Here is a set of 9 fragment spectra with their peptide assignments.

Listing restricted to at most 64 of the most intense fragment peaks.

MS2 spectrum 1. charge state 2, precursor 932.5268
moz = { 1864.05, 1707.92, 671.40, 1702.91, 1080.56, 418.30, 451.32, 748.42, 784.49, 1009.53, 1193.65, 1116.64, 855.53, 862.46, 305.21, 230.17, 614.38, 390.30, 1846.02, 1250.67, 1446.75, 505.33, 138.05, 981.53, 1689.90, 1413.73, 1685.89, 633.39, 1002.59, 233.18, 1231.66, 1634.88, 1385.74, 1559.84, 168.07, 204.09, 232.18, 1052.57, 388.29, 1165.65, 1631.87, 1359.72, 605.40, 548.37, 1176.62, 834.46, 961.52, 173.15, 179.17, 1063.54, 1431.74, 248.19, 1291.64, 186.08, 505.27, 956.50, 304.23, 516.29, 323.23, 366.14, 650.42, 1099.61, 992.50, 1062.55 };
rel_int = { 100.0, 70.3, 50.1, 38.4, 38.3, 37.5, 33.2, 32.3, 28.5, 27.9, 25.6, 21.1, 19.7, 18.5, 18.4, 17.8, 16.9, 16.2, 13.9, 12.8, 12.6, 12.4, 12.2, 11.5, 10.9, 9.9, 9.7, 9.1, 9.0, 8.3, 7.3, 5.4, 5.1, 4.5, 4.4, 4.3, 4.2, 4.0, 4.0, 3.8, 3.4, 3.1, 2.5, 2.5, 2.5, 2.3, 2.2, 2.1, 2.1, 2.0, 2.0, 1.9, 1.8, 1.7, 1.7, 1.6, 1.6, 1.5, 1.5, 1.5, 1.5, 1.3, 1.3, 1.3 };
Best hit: (tmtpro)-LSQN(deam)NFALGYK(tmtpro)
P(correct): 99%
Chemical formula: C73[13C]14H136N16[15N]4O24 | Species: Python bivittatus | Precursor neutral mass: 1863.039 Da | Residues whose order the peaks leave open: none
Peak labels:
- y1 +K(tmtpro), 451.32
- y2 +Y, 614.38
- y3 +G, 671.40
- y4 +L, 784.49
- y5 +A, 855.53
- y6 +F, 1002.59
- y7 +N, 1116.64
- y8 +N(deam), 1231.66
- y9 +Q, 1359.72
- y10 +S, 1446.75
- b1 +(tmtpro)-L, 418.30
- b2 +S, 505.33
- b3 +Q, 633.39
- b4 +N(deam), 748.42
- b5 +N, 862.46
- b6 +F, 1009.53
- b7 +A, 1080.56
- b8 +L, 1193.65
- b9 +G, 1250.67
- b10 +Y, 1413.73
- y7-NH3, 1099.61
- b6-NH3, 992.50
- b7-H2O, 1062.55
- b7-NH3, 1063.54
- b8-NH3, 1176.62
- a1, 390.30
- a3, 605.40
- a5, 834.46
- a6, 981.53
- a7, 1052.57
- a8, 1165.65
- a10, 1385.74
- precursor, 1864.05
- whole tag, 305.21

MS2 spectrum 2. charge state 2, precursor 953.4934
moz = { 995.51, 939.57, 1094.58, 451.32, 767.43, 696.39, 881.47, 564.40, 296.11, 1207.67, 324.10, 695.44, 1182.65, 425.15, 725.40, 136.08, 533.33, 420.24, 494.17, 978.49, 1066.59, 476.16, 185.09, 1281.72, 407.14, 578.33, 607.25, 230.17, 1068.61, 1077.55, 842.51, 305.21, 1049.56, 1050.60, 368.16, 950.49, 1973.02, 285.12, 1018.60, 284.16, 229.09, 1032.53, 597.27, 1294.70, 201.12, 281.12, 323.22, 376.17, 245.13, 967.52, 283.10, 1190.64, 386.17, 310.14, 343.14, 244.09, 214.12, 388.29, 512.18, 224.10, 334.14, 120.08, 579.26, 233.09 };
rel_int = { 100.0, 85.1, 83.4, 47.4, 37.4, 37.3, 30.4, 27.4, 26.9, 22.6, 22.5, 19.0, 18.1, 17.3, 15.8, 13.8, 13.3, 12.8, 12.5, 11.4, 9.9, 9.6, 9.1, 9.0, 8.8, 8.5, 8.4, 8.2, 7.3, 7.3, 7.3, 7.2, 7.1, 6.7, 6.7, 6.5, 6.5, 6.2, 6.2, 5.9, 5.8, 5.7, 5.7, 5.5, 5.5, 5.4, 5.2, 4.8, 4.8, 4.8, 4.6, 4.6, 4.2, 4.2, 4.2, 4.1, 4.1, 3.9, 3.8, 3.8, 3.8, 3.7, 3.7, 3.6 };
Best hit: C(cam)YTSLVNEPFMLK(tmtpro)
P(correct): 99%
Chemical formula: C80[13C]7H137N17[15N]2O24S2 | Species: Python bivittatus | Precursor neutral mass: 1904.972 Da | Residues whose order the peaks leave open: C1-Y2
Peak labels:
- y1 +K(tmtpro), 451.32
- y2 +L, 564.40
- y3 +M, 695.44
- y4 +F, 842.51
- y5 +P, 939.57
- y6 +E, 1068.61
- y7 +N, 1182.65
- y8 +V, 1281.72
- b2 +C(cam)Y, 324.10
- b3 +T, 425.15
- b4 +S, 512.18
- y6-H2O, 1050.60
- b3-H2O, 407.14
- b4-H2O, 494.17
- b5-H2O, 607.25
- a2, 296.11
- int(PFM), 376.17
- immonium F, 120.08
- immonium Y, 136.08
- whole tag, 305.21

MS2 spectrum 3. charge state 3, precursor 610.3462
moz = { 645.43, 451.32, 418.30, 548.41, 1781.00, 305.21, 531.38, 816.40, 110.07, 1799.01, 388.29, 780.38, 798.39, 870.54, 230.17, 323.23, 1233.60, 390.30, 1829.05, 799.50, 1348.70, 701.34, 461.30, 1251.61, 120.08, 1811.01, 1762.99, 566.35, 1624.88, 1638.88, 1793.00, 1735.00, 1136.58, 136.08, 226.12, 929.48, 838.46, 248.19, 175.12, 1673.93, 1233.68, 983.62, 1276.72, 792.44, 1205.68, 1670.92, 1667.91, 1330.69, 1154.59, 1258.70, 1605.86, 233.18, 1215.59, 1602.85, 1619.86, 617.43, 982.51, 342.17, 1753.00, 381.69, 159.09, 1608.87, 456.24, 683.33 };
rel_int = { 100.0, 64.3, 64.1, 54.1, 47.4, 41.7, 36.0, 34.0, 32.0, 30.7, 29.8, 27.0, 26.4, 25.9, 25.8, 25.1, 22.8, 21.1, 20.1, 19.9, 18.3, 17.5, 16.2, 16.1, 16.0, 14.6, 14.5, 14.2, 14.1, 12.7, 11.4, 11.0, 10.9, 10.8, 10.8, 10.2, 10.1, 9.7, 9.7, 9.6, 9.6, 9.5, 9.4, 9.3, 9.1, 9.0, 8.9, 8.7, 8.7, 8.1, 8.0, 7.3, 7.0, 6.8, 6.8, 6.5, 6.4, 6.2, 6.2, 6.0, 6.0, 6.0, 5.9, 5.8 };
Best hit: (tmtpro)-ILNPSAIPEDK(tmtpro), carrying an aluminium ion in place of three protons (+23.958 Da) at an undetermined site
P(correct): 90%
Species: Python bivittatus | Precursor neutral mass: 1828.017 Da
Peak labels:
- y1 +K(tmtpro), 451.32
- y4 +PED(al), 816.40
- y5 +I, 929.48
- b1 +(tmtpro)-I, 418.30
- b2 +L, 531.38
- b3 +N, 645.43
- y3-H2O, 701.34
- y4-H2O, 798.39
- y5-H2O 2+, 456.24
- y6-H2O, 982.51
- a1, 390.30
- a3, 617.43
- whole tag, 305.21

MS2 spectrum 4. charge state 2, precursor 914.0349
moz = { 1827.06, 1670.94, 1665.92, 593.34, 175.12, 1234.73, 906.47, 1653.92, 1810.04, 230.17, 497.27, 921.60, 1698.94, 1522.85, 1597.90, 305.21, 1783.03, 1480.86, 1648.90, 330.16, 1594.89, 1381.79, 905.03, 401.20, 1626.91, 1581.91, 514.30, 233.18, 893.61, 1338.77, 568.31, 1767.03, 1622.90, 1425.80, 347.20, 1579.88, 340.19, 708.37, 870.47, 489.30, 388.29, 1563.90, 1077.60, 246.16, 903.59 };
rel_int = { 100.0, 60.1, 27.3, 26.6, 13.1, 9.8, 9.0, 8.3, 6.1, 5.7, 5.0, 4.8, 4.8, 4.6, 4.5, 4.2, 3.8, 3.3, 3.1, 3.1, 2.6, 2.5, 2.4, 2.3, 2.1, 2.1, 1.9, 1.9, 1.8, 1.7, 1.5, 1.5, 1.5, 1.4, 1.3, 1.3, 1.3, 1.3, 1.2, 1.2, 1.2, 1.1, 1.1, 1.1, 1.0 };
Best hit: (tmtpro)-PSK(tmtpro)PTDFVTAR
P(correct): 99%
Chemical formula: C70[13C]14H137N17[15N]4O23 | Species: Python bivittatus | Precursor neutral mass: 1826.055 Da | Residues whose order the peaks leave open: P4-T5
Peak labels:
- y1 +R, 175.12
- y2 +A, 246.16
- y3 +T, 347.20
- y5 +FV, 593.34
- y6 +D, 708.37
- y8 +PT, 906.47
- y9 +K(tmtpro), 1338.77
- y10 +S, 1425.80
- b2 +(tmtpro)-PS, 489.30
- b3 +K(tmtpro), 921.60
- b6 +PTD, 1234.73
- b7 +F, 1381.79
- b8 +V, 1480.86
- b9 +T, 1581.91
- b3-H2O, 903.59
- b9-H2O, 1563.90
- a3, 893.61
- precursor-H2O 2+, 905.03
- precursor, 1827.06
- whole tag, 305.21

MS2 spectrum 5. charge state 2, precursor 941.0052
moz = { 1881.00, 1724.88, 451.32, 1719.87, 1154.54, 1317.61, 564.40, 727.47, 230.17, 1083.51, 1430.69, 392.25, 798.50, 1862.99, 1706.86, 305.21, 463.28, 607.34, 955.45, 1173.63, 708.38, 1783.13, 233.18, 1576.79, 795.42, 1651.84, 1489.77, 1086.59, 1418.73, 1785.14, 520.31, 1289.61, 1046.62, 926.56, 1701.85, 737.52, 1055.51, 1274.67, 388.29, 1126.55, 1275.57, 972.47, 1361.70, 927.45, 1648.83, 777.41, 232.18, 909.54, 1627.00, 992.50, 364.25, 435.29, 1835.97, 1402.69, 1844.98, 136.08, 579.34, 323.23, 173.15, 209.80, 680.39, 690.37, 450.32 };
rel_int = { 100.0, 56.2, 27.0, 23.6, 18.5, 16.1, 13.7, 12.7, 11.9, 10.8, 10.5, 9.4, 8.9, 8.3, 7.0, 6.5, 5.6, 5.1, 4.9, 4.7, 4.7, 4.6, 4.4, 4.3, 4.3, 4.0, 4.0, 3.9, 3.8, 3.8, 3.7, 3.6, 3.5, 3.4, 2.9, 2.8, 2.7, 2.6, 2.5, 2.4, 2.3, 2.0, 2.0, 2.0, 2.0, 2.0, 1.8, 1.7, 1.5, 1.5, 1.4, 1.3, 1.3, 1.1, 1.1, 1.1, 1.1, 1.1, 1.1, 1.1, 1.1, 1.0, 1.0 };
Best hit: (tmtpro)-SAGSTSC(cam)QAYLK(tmtpro)
P(correct): 99%
Chemical formula: C68[13C]14H135N17[15N]4O26S | Species: Python bivittatus | Precursor neutral mass: 1879.996 Da | Specificity: one end was not made by the enzyme | Residues whose order the peaks leave open: none
Peak labels:
- y1 +K(tmtpro), 451.32
- y2 +L, 564.40
- y3 +Y, 727.47
- y4 +A, 798.50
- y5 +Q, 926.56
- y6 +C(cam), 1086.59
- y7 +S, 1173.63
- y8 +T, 1274.67
- y9 +S, 1361.70
- y10 +G, 1418.73
- y11 +A, 1489.77
- b1 +(tmtpro)-S, 392.25
- b2 +A, 463.28
- b3 +G, 520.31
- b4 +S, 607.34
- b5 +T, 708.38
- b6 +S, 795.42
- b7 +C(cam), 955.45
- b8 +Q, 1083.51
- b9 +A, 1154.54
- b10 +Y, 1317.61
- b11 +L, 1430.69
- y5-NH3, 909.54
- b5-H2O, 690.37
- b6-H2O, 777.41
- a1, 364.25
- a2, 435.29
- a4, 579.34
- a5, 680.39
- a7, 927.45
- a8, 1055.51
- a9, 1126.55
- a10, 1289.61
- a11, 1402.69
- precursor, 1881.00
- immonium Y, 136.08
- whole tag, 305.21

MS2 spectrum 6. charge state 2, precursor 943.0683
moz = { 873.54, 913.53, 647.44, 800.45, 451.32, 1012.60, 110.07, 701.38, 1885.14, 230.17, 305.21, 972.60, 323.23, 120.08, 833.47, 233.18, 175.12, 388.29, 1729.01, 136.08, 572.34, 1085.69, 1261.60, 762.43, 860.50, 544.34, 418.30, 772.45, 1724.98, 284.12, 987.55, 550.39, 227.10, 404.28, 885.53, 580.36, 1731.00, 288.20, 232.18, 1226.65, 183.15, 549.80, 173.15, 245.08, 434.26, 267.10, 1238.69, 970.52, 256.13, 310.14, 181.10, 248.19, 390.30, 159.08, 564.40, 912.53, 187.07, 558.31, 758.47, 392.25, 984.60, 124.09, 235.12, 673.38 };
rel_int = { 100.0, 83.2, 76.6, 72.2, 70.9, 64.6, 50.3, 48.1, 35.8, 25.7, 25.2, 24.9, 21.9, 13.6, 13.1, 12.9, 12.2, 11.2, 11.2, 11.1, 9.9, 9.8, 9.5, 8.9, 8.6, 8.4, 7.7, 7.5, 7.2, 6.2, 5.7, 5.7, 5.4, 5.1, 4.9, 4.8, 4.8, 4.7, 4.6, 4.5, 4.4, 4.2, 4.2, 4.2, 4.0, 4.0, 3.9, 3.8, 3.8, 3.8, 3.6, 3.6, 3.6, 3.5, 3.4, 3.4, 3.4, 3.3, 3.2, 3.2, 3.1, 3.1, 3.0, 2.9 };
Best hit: (tmtpro)-D(-h2o)GLEVIVPEPVK(tmtpro)
P(correct): 85%
Chemical formula: C75[13C]14H147N15[15N]4O24 | Species: Python bivittatus | Precursor neutral mass: 1884.122 Da | Residues whose order the peaks leave open: D1-L3, P8-E9
Peak labels:
- y1 +K(tmtpro), 451.32
- y2 +V, 550.39
- y3 +P, 647.44
- y5 +PE, 873.54
- y6 +V, 972.60
- y7 +I, 1085.69
- b3 +(tmtpro)-D(-h2o)GL, 572.34
- b4 +E, 701.38
- b5 +V, 800.45
- b6 +I, 913.53
- b7 +V, 1012.60
- b9 +PE, 1238.69
- y4-H2O, 758.47
- a3, 544.34
- a4, 673.38
- a5, 772.45
- a6, 885.53
- a7, 984.60
- precursor, 1885.14
- int(PE), 227.10
- whole tag, 305.21

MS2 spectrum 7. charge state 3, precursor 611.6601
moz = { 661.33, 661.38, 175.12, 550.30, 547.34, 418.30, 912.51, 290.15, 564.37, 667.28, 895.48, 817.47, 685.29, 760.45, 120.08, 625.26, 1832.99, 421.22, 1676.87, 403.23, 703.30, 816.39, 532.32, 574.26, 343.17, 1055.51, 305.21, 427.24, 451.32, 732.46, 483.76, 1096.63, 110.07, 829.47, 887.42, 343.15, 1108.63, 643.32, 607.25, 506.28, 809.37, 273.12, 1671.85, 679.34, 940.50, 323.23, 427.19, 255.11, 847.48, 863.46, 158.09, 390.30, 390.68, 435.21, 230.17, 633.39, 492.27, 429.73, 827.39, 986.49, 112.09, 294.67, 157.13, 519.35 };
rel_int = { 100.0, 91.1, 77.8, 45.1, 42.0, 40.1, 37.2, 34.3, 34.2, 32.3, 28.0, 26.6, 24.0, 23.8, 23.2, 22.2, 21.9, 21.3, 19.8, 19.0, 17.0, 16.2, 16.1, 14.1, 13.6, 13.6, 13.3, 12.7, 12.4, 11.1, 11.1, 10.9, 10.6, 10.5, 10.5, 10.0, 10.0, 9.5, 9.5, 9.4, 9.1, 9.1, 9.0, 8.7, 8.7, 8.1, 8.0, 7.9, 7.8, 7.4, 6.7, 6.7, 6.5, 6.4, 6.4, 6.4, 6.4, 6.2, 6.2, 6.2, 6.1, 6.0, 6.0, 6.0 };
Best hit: (tmtpro)-LENVSVALEFLDR and an aluminium ion in place of three protons (+23.958 Da), position not fixed by the fragments
P(correct): 90%
Species: Python bivittatus | Precursor neutral mass: 1831.958 Da
Peak labels:
- y1 +R, 175.12
- y2 +D, 290.15
- y3 +L, 403.23
- y4 +F, 550.30
- y5 +E(al), 703.30
- y6 +L, 816.39
- y7 +A, 887.42
- y8 +V, 986.49
- b1 +(tmtpro)-L, 418.30
- b2 +E, 547.34
- b3 +N, 661.38
- b4 +V, 760.45
- b5 +S, 847.48
- y1-NH3, 158.09
- y2-NH3, 273.12
- y5-H2O, 685.29
- y5-H2O 2+, 343.15
- y7-H2O 2+, 435.21
- y9-H2O, 1055.51
- b5-H2O, 829.47
- a1, 390.30
- a2, 519.35
- a3, 633.39
- a4, 732.46
- immonium R-NH3, 112.09
- immonium F, 120.08
- whole tag, 305.21

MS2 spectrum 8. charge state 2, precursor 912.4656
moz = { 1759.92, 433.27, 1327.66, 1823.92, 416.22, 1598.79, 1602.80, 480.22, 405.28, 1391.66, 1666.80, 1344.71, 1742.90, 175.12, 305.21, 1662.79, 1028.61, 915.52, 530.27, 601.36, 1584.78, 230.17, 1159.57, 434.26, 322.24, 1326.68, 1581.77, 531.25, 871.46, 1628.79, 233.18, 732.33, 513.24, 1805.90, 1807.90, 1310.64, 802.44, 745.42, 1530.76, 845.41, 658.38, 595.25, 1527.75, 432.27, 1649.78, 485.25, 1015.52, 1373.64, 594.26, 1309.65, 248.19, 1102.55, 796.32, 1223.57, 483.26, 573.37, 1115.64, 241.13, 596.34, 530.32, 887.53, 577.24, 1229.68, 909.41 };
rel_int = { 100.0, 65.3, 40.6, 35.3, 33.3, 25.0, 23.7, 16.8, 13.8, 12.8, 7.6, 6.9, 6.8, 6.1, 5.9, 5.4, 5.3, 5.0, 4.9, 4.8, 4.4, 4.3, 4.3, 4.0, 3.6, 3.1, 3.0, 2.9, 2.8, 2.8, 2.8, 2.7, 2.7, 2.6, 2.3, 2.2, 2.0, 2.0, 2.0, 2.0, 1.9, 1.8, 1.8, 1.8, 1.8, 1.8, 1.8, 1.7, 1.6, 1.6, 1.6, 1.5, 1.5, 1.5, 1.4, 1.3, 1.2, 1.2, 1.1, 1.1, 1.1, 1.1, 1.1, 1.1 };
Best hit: (tmtpro)-QPAGSGLISNN(deam)SAM(ox)R
P(correct): 95%
Chemical formula: C68[13C]7H127N21[15N]2O27S | Species: Python bivittatus | Precursor neutral mass: 1822.917 Da | Residues whose order the peaks leave open: S12-M14
Peak labels:
- y1 +R, 175.12
- y4 +SAM(ox), 480.22
- y5 +N(deam), 595.25
- y7 +SN, 796.32
- y8 +I, 909.41
- y12, 1223.57
- y14 +PA, 1391.66
- b1 +(tmtpro)-Q, 433.27
- b2 +P, 530.32
- b3 +A, 601.36
- b4 +G, 658.38
- b5 +S, 745.42
- b6 +G, 802.44
- b7 +L, 915.52
- b8 +I, 1028.61
- b9 +S, 1115.64
- b10 +N, 1229.68
- b11 +N(deam), 1344.71
- y4-CH4SO, 416.22
- y5-H2O, 577.24
- y7-CH4SO, 732.33
- y8-CH4SO, 845.41
- y10-CH4SO, 1015.52
- y10-H2O 2+, 531.25
- y11-CH4SO, 1102.55
- y12-CH4SO, 1159.57
- y14-CH4SO, 1327.66
- y14-H2O, 1373.64
- a1, 405.28
- a3, 573.37
- a7, 887.53
- precursor, 1823.92
- int(PAGSGL), 483.26
- whole tag, 305.21

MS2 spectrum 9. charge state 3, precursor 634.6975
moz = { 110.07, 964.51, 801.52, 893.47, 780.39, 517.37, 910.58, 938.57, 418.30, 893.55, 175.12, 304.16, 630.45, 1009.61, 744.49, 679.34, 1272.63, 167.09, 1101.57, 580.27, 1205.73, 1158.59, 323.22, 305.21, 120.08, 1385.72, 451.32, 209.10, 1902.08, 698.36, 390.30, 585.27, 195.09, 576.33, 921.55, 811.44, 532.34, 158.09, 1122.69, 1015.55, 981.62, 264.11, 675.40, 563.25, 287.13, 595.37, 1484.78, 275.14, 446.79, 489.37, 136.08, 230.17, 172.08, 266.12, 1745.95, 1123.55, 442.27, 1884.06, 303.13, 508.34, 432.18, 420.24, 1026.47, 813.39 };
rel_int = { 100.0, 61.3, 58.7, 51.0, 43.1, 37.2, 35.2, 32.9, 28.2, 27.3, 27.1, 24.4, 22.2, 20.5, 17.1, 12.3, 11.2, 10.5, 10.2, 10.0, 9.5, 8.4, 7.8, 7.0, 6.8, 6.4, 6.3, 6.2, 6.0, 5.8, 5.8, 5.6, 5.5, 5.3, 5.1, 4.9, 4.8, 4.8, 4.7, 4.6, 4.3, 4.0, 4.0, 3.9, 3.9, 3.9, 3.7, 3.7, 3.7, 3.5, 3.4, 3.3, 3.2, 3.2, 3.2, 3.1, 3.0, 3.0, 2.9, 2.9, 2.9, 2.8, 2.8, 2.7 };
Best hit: (tmtpro)-LVINGHAITVFQ(deam)ER
P(correct): 98%
Chemical formula: C80[13C]7H141N21[15N]2O24 | Species: Python bivittatus | Precursor neutral mass: 1901.071 Da | Residues whose order the peaks leave open: F11-Q12
Peak labels:
- y1 +R, 175.12
- y2 +E, 304.16
- y4 +FQ(deam), 580.27
- y5 +V, 679.34
- y6 +T, 780.39
- y7 +I, 893.47
- y8 +A, 964.51
- y9 +H, 1101.57
- y10 +G, 1158.59
- y11 +N, 1272.63
- y12 +I, 1385.72
- y13 +V, 1484.78
- b1 +(tmtpro)-L, 418.30
- b2 +V, 517.37
- b3 +I, 630.45
- b4 +N, 744.49
- b5 +G, 801.52
- b6 +H, 938.57
- b7 +A, 1009.61
- b8 +I, 1122.69
- y1-NH3, 158.09
- y2-NH3, 287.13
- y4-NH3, 563.25
- b6-NH3, 921.55
- b9-H2O, 1205.73
- a1, 390.30
- a2, 489.37
- a6, 910.58
- a7, 981.62
- precursor, 1902.08
- int(GH-CO), 167.09
- int(GH), 195.09
- int(HA), 209.10
- int(GHA), 266.12
- immonium H, 110.07
- immonium F, 120.08
- whole tag, 305.21

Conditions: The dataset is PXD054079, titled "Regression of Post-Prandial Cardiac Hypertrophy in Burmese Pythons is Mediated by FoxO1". organism=Python bivittatus. Digestion: trypsin. The instrument was Q Exactive HF-X. The peak lists were processed by MaxQuant, which moves fragments of known charge to their 1+ m/z.